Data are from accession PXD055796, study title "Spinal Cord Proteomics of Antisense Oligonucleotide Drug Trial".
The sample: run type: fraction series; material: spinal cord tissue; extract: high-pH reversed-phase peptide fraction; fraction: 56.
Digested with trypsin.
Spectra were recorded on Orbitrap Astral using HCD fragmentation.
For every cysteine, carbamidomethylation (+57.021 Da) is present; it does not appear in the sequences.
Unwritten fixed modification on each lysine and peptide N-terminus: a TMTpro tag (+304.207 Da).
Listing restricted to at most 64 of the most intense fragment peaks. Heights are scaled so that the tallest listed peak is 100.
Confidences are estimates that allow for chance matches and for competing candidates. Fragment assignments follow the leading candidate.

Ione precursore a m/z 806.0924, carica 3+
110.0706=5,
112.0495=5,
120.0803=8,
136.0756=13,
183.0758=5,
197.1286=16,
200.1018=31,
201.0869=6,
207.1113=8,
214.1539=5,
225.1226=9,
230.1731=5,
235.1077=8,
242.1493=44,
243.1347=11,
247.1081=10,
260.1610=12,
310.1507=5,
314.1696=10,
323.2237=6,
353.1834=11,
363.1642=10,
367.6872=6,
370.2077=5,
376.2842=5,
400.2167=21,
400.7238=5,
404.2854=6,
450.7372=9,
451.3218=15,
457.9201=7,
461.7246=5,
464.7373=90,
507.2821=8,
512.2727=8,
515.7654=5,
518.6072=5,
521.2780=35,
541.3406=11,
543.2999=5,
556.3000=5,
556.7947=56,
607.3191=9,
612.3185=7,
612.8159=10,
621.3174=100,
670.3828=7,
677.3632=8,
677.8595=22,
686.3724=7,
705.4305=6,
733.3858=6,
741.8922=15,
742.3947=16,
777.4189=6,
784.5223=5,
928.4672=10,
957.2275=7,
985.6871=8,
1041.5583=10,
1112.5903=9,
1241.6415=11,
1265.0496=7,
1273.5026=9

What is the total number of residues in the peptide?
Peptide length = 18 residues.

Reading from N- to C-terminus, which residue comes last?
Leucine or isoleucine, written L/I.

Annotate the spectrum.
260.1610: y2, 404.2854: b1, 541.3406: b2, 670.3828: b3, 400.2167: b4^2+, 928.4672: b5, 464.7373: b5^2+, 1041.5583: b6, 521.2780: b6^2+, 1112.5903: b7, 556.7947: b7^2+, 1241.6415: b8, 621.3174: b8^2+, 677.8595: b9^2+, 741.8922: b10^2+, 777.4189: b11^2+, 242.1493: y2-H2O, 243.1347: y2-NH3, 314.1696: y3-NH3, 512.2727: b6-H2O^2+, 612.3185: b8-H2O^2+, 733.3858: b10-NH3^2+, 376.2842: a1, 183.0758: int. AE-H2O, 200.1018: int. QA, 201.0869: int. AE, 207.1113: int. YA-CO, 235.1077: int. YA, 363.1642: int. QYA, 370.2077: int. QIQ, 110.0706: immonium H, 136.0756: immonium Y, 612.8159: b8-H2O^2+ iso1, 742.3947: b10^2+ iso1

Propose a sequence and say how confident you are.
VHEEEIAELQAQIQYAQI
Estimated probability: 99%